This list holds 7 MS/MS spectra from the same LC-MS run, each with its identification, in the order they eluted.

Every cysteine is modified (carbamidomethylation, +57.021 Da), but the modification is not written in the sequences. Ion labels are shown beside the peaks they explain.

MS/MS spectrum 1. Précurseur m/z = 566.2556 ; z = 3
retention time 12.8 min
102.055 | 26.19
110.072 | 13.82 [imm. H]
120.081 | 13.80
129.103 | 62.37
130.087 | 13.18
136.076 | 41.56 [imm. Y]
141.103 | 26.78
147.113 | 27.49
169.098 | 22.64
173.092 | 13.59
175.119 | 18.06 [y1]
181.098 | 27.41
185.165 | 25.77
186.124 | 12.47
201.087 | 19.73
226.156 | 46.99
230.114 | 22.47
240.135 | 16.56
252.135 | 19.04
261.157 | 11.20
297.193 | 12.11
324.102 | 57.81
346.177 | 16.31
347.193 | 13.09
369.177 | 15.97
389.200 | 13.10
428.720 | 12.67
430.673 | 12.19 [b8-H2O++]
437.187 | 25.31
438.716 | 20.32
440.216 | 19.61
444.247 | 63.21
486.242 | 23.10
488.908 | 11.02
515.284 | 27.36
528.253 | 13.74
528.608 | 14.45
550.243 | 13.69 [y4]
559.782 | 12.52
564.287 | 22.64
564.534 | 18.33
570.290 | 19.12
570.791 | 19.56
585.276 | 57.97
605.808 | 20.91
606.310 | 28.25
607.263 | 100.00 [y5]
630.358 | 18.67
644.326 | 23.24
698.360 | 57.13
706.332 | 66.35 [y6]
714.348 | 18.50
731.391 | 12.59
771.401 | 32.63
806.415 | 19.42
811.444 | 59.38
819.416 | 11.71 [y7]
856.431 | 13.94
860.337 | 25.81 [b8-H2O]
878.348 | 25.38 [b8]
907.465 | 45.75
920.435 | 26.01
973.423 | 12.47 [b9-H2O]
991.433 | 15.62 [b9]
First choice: SGAYHCTTIVGCNTR - 90%
Matched intensity: 22%

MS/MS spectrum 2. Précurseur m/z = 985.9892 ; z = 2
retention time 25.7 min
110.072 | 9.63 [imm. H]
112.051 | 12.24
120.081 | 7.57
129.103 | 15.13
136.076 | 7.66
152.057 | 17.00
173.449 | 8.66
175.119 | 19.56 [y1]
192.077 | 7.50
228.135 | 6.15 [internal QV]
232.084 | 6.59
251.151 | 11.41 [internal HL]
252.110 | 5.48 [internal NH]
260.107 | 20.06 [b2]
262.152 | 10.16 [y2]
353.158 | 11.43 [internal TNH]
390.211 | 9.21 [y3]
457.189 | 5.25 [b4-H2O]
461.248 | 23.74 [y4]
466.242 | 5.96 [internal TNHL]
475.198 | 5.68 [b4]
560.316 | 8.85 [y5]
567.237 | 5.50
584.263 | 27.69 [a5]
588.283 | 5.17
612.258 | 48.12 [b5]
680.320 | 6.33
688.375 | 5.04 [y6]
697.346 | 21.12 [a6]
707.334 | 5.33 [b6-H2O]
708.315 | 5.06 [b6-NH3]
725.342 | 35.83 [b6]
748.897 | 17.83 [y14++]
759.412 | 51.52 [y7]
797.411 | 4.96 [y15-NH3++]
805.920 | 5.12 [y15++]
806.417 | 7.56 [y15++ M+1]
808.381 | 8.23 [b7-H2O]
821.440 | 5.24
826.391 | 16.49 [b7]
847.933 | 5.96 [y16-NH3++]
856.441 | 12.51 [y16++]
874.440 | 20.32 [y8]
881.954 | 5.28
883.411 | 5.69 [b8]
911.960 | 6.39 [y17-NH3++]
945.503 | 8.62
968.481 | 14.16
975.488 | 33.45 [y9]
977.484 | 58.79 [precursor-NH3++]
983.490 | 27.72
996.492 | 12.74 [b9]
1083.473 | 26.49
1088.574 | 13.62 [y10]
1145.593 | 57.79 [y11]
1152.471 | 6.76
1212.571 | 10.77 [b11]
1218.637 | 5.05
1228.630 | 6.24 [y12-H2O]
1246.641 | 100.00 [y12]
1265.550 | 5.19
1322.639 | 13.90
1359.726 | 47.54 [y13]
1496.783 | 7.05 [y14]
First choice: MQTNHLTGLTDAQVAQSR - 99%
Matched intensity: 79%

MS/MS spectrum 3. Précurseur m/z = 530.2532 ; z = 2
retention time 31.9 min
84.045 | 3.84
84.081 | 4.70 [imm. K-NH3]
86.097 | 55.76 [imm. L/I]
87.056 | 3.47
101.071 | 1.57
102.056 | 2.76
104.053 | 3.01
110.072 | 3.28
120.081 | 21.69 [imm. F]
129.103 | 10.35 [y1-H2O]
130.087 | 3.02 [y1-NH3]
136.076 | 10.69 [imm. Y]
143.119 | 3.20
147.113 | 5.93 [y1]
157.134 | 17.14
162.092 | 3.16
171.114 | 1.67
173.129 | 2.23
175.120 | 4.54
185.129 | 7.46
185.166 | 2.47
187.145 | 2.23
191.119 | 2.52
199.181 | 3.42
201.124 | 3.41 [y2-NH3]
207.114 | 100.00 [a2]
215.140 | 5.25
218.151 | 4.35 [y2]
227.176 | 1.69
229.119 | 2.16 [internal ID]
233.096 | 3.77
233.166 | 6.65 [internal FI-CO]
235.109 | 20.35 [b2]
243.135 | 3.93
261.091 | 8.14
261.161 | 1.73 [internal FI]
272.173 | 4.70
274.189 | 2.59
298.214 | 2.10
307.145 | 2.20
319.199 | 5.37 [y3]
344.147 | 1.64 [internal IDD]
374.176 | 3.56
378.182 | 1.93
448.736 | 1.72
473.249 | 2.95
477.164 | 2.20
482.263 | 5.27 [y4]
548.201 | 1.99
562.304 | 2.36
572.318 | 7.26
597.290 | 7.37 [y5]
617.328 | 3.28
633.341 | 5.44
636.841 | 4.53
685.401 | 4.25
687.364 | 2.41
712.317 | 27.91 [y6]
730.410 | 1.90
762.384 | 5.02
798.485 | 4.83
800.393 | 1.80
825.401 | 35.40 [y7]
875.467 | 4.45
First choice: SFIDDYTAK - 99%
Matched intensity: 67%
Further peaks fit a co-eluting peptide: MELIVNPSR, charge 2, m/z 529.79; its peaks: y1 175.120, b2 261.091, b3 374.176, y4 473.249, y5 572.318, y6 685.401, y7 798.485

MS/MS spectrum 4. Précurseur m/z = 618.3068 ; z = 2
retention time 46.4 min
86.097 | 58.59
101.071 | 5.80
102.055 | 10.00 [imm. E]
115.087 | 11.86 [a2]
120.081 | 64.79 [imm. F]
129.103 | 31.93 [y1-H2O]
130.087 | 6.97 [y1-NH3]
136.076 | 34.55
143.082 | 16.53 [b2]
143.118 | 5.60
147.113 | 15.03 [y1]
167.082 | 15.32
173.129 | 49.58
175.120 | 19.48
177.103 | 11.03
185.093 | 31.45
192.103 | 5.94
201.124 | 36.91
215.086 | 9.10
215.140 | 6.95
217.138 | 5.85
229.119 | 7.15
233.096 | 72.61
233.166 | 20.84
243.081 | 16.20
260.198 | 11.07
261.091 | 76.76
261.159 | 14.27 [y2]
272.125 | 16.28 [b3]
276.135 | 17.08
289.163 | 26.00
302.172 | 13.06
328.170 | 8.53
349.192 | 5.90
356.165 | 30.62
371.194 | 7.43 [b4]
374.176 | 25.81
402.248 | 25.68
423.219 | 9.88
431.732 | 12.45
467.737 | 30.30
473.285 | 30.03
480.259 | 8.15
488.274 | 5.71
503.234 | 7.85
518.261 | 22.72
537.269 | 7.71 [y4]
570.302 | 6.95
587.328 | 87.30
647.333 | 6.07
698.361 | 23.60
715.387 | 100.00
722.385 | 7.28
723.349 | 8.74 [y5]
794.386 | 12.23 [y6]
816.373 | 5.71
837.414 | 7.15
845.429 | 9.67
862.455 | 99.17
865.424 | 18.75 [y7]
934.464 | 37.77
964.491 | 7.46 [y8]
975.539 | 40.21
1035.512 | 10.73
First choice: AAEVAAWFENK - 90%
Matched intensity: 17%

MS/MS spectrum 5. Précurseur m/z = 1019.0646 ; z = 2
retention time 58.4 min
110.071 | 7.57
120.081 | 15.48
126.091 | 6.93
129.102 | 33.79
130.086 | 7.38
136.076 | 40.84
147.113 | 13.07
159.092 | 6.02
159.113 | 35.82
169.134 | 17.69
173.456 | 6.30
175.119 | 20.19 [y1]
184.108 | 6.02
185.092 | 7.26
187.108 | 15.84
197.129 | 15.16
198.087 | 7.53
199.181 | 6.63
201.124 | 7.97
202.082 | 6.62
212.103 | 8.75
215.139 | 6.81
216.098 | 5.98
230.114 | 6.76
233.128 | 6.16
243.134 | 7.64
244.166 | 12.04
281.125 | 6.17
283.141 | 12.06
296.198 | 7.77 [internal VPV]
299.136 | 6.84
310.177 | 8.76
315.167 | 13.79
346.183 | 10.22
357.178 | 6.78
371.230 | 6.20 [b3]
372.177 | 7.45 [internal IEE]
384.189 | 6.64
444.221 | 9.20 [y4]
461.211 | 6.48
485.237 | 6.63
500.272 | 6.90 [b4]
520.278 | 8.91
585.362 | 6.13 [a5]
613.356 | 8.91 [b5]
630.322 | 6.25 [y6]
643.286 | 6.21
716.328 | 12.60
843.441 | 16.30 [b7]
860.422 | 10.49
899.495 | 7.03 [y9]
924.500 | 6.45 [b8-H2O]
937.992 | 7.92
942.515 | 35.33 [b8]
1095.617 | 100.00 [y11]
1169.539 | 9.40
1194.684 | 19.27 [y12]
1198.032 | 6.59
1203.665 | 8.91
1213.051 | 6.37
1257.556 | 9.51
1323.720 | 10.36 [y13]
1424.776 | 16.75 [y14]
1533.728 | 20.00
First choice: KIEELTEVPVGVISVGPDR - 99%
Matched intensity: 36%

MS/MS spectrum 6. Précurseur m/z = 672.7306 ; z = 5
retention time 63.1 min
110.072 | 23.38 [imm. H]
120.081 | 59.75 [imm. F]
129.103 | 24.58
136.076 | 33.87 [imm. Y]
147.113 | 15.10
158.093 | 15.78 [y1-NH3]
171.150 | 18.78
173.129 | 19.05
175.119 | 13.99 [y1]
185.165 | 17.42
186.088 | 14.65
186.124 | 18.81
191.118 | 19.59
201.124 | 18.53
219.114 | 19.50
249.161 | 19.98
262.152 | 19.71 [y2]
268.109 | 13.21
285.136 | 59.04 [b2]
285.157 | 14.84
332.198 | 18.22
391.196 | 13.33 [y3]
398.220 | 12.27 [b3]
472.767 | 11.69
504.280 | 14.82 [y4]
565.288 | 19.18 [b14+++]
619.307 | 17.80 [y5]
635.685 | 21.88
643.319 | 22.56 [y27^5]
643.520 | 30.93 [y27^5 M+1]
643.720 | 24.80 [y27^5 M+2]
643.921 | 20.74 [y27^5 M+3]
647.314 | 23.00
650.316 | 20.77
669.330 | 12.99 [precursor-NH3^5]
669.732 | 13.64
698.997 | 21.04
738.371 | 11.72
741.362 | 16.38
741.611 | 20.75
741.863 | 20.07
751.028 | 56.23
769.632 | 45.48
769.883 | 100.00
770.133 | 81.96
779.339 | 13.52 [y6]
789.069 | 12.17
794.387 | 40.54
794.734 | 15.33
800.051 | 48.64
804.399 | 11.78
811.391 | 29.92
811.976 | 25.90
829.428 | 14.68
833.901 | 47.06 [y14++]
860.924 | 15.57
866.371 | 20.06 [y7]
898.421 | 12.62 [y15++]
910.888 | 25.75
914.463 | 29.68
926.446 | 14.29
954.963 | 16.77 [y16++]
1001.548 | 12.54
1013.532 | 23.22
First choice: FHIFGDRVDNIHLEPGRDYVLSCDLESR - 90%
Matched intensity: 34%

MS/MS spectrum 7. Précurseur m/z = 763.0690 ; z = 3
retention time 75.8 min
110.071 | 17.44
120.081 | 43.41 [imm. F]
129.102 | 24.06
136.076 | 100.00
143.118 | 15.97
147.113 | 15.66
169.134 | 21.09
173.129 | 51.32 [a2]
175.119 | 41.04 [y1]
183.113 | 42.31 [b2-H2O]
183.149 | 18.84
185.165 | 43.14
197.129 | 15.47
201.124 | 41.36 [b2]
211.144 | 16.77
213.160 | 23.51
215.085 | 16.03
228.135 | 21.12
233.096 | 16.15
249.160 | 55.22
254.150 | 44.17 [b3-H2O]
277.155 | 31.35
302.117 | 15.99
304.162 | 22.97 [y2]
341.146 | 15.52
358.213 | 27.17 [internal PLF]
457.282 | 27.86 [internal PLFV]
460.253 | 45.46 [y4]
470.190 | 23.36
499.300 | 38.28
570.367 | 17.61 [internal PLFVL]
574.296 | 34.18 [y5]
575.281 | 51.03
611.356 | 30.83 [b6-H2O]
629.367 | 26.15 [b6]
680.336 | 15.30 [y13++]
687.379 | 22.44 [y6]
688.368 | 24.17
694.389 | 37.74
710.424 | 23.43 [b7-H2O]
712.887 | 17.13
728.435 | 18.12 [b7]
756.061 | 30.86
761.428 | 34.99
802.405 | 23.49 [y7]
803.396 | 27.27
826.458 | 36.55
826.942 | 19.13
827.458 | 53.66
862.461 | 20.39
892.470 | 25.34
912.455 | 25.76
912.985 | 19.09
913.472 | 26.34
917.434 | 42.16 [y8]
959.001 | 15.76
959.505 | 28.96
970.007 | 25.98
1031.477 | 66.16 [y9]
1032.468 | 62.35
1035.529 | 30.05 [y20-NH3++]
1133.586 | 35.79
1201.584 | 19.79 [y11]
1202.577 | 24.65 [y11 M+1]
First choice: VTAPLFVLSGTGLNDDLNGVER - 99%
Matched intensity: 40%

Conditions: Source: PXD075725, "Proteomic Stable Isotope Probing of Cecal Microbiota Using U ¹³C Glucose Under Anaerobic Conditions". The sample: organism: mouse cecal microbiota; treatment: 100% U-13C glucose labelling; medium: deoxygenated M9 medium with 0.3 g/L sodium thioglycolate; setting: anaerobic incubation. The enzyme used for digestion was trypsin. Recorded with HCD fragmentation (instrument: Orbitrap Fusion Lumos).